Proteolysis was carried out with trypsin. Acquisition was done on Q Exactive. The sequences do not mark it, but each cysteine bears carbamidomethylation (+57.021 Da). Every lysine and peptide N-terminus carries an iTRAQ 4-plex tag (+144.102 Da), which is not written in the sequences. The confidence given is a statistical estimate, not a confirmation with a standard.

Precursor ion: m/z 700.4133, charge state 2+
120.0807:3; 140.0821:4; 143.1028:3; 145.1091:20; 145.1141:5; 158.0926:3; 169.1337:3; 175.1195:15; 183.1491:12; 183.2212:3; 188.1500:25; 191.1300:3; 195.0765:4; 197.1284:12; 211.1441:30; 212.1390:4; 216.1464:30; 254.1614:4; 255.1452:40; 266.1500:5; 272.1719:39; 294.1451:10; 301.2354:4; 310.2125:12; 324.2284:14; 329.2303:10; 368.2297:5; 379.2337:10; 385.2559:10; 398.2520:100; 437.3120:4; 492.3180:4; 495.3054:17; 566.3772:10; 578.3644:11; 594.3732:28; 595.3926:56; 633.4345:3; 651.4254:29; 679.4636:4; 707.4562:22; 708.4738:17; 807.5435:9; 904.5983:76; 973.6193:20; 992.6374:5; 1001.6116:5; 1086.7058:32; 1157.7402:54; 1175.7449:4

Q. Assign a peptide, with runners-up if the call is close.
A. ALS(ph)PVIPIIPR (firm)

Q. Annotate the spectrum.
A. {"175.12": "y1", "272.17": "y2", "385.26": "y3", "595.39": "y5", "708.47": "y6", "807.54": "y7", "904.60": "y8", "216.15": "b1", "329.23": "b2", "158.09": "y1-NH3", "254.16": "y2-H2O", "255.15": "y2-NH3", "368.23": "y3-NH3", "578.36": "y5-NH3", "973.62": "y9-H3PO4", "1086.71": "y10-H3PO4", "398.25": "b3-H3PO4", "495.31": "b4-H3PO4", "594.37": "b5-H3PO4", "707.46": "b6-H3PO4", "188.15": "a1", "301.24": "a2", "651.43": "precursor-H3PO4^2+", "169.13": "internal PV-CO", "183.15": "internal IP-CO", "197.13": "internal PV", "211.14": "internal IP", "310.21": "internal PVI", "324.23": "internal IPI", "437.31": "internal IPII", "633.43": "internal PVIPII", "145.11": "cleaved tag"}

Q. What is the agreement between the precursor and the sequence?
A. Error -0.1 ppm vs. calculated m/z 700.4134.

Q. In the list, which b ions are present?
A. b1 and b2.

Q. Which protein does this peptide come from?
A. Histone-lysine N-methyltransferase 2D (Kmt2d, Q6PDK2), residues 4787 to 4797.